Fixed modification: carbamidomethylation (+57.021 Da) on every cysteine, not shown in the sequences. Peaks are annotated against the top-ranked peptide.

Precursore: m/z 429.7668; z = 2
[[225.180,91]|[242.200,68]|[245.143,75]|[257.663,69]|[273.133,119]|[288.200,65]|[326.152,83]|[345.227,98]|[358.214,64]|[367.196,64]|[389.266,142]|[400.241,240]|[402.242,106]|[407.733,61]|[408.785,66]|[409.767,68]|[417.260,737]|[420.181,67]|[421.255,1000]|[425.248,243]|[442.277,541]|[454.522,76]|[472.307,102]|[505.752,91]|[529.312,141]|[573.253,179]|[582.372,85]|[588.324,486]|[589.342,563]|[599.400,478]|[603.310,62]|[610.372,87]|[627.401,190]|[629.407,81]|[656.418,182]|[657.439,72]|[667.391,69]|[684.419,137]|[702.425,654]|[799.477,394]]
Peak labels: 345.23 (y3), 442.28 (y4), 589.34 (y5), 702.43 (y6), 417.26 (b3), 257.66 (b4++), 627.40 (b5), 684.42 (b6), 425.25 (y4-NH3), 400.24 (b3-NH3), 610.37 (b5-NH3), 667.39 (b6-NH3), 242.20 (a2), 389.27 (a3), 599.40 (a5), 421.26 (p-NH3++), 358.21 (internal IFP)
Possible peptides:
- RIFPIGR (prob. 0.99)
Formula: C40H67N13O8; Calculated monoisotopic mass: 857.5236 Da; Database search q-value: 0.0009; Order not fixed by the main ion series: none

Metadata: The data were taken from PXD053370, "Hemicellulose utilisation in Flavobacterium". Taxonomy: Flavobacterium sp. F52. Cultures harvested at mid-late growth, lysed by boiling in LDS buffer, single SDS-PAGE gel band excised, reduced/alkylated, trypsin digested; nanoLC-ESI-MS/MS on Orbitrap Fusion, 60 min gradient, 25 cm column; MaxQuant LFQ. Sample conditions: strain: DSM2064 (UW101); material: whole cells; medium: minimal A medium with xyloglucan. Enzyme used for proteolysis: trypsin. Spectra were acquired on Orbitrap Fusion.